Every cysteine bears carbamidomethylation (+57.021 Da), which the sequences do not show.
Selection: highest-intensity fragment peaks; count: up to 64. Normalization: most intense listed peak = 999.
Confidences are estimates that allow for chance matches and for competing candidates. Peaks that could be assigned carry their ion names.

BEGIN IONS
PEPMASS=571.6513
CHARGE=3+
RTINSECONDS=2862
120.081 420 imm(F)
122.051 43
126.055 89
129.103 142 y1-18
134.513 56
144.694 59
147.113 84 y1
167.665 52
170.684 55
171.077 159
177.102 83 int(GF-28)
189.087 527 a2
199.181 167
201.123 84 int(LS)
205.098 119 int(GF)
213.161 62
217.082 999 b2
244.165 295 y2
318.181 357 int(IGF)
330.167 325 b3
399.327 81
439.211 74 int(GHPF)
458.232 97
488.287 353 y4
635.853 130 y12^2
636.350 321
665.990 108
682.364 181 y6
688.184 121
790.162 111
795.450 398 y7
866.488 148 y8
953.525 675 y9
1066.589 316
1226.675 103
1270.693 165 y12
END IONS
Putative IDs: {"SEIIGFLSAIGHPFPK": "99%"}
Explained intensity: 74%; Source protein: Glomulin (GLMN, Q92990); Position in protein: 242-257; Organism: Homo sapiens; Precursor neutral mass: 1711.932 Da

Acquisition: Origin (species): Homo sapiens. Experimental condition: run type: fraction series; strain: Hep3B; material: cells; health: hepatocellular carcinoma; method: Q Exactive, data-dependent LC-MS/MS; fraction: fraction 20. Which fragmentation method? HCD.